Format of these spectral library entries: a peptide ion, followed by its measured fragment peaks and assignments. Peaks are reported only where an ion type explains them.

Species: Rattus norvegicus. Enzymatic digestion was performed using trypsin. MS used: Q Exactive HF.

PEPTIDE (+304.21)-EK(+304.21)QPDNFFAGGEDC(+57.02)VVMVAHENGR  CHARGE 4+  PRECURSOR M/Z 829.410
110.071, 125 imm(H); 120.081, 265 imm(F); 175.119, 116 y1; 203.121, 51 int. VM-28; 231.116, 36 int. VM;
244.093, 41 int. EN; 305.215, 88 whole tag; 327.130, 39 int. PDN; 346.183, 94 y3; 359.120, 57 int. GGED;
406.262, 234 a1; 434.257, 52 b1; 475.226, 141 y4; 595.258, 35 y5-17; 612.285, 416 y5;
683.323, 644 y6; 782.391, 524 y7; 866.560, 60 b2; 896.404, 35 y8-17; 913.431, 895 y8;
966.623, 48 a3; 994.618, 429 b3; 1012.500, 696 y9; 1111.568, 143 y10; 1201.600, 64 b16(2+);
1206.699, 295 b5; 1271.600, 107 y11; 1320.742, 458 b6; 1386.623, 63 y12; 1439.816, 194 a7;
1467.810, 999 b7; 1586.885, 156 a8; 1597.848, 70 b8-17; 1614.878, 756 b8; 1629.710, 105 y15;
1667.890, 47 b9-18; 1685.915, 790 b9; 1700.748, 80 y16; 1725.920, 34 b10-17; 1742.936, 291 b10;
1799.959, 235 b11; 1847.814, 34 y17; 1929.001, 223 b12; 2027.002, 104 b13-17; 2044.028, 479 b13;
2176.061, 175 a14; 2187.035, 41 b14-17; 2204.058, 379 b14; 2275.127, 51 a15; 2303.129, 152 b15
Confidence: 99%

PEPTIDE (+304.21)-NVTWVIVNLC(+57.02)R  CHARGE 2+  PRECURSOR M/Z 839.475
112.087, 11 imm(R-17); 158.092, 14 y1-17; 159.092, 28 imm(W); 175.119, 79 y1; 305.214, 35 whole tag;
318.123, 39 y2-17; 327.202, 16 int. IVN; 335.149, 17 y2; 387.203, 13 int. VTW; 391.262, 17 a1;
419.257, 111 b1; 431.207, 17 y3-17; 440.284, 13 int. IVNL; 448.233, 22 y3; 490.330, 41 a2;
518.325, 69 b2; 545.249, 36 y4-17; 562.276, 35 y4; 601.362, 19 b3-18; 619.373, 78 b3;
644.315, 16 y5-17; 661.344, 43 y5; 774.428, 69 y6; 777.457, 27 a4; 787.440, 21 b4-18;
805.452, 105 b4; 830.470, 15 p-18(2+); 856.469, 17 y7-17; 873.496, 67 y7; 876.524, 12 a5;
904.520, 190 b5; 1017.605, 94 b6; 1059.576, 101 y8; 1116.681, 22 b7; 1160.624, 158 y9;
1230.716, 16 b8; 1259.693, 93 y10; 1677.941, 999 p
Confidence: 99%

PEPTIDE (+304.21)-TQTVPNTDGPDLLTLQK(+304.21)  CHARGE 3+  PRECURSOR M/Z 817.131
187.144, 27 int. LT-28; 212.103, 40 int. PN; 213.087, 62 int. PD; 215.139, 17 int. LT; 270.108, 61 int. DGP;
281.679, 11 y2-17(2+); 305.214, 35 whole tag; 313.151, 37 int. PNT; 326.171, 39 int. PDL; 383.193, 13 int. GPDL;
385.135, 19 int. DGPD; 406.262, 40 b1; 428.177, 74 int. PNTD; 451.320, 260 y1; 485.199, 27 int. PNTDG;
534.321, 54 b2; 561.370, 28 y2-18; 562.352, 97 y2-17; 579.378, 313 y2; 607.374, 30 a3;
617.358, 77 b3-18; 635.369, 272 b3; 692.463, 209 y3; 706.442, 130 a4; 716.426, 164 b4-18;
734.437, 999 b4; 775.499, 13 y4-18; 776.484, 17 y4-17; 793.510, 331 y4; 888.584, 18 y5-18;
906.594, 120 y5; 945.532, 76 b6; 1019.677, 20 y6; 1046.581, 47 b7; 1161.607, 119 b8;
1218.629, 89 b9; 1231.758, 17 y8; 1288.780, 14 y9; 1412.693, 49 b11-18; 1430.708, 33 b11;
1543.794, 23 b12; 1697.934, 11 y13-18; 1715.946, 12 y13
Confidence: 99%